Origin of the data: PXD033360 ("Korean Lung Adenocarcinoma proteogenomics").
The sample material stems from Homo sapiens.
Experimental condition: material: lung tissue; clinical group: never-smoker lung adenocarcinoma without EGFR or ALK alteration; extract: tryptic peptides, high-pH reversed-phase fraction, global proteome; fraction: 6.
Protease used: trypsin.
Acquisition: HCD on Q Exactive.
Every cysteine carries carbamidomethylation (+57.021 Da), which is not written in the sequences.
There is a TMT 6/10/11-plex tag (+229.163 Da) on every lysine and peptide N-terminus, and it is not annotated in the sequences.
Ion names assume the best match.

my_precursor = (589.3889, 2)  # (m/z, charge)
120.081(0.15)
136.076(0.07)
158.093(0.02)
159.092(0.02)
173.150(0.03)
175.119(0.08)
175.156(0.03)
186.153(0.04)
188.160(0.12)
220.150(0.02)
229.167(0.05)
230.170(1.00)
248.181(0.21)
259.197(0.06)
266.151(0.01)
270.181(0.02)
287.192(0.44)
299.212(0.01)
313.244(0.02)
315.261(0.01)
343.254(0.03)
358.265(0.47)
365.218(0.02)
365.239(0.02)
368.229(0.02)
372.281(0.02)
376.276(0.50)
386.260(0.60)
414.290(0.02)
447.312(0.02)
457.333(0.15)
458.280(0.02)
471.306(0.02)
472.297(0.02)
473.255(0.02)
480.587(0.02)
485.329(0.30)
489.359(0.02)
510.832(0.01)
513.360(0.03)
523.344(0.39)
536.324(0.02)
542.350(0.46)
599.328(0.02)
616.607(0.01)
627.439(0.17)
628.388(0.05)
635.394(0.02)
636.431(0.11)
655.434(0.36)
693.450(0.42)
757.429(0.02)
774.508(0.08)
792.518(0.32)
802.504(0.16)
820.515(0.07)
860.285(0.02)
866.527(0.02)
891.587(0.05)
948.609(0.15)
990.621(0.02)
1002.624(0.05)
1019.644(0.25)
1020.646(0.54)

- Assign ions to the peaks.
  120.081 -> Imm-F, 230.170 -> intact tag, 259.197 -> a1, 270.181 -> internal-VGL, 287.192 -> b1, 358.265 -> a2, 376.276 -> y1, 386.260 -> b2, 457.333 -> a3, 485.329 -> b3, 523.344 -> y2, 542.350 -> b4, 627.439 -> a5, 636.431 -> y3, 655.434 -> b5, 693.450 -> y4, 774.508 -> a6, 792.518 -> y5, 802.504 -> b6, 891.587 -> y6

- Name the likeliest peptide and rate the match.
  GVVGLFK
Est. probability: 99%

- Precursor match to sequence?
  Calculated m/z 589.3891 implies an error of -0.3 ppm.

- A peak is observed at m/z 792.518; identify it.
  At m/z 792.518: y5, corresponding to the last 5 residues (VGLFK), charge 1+.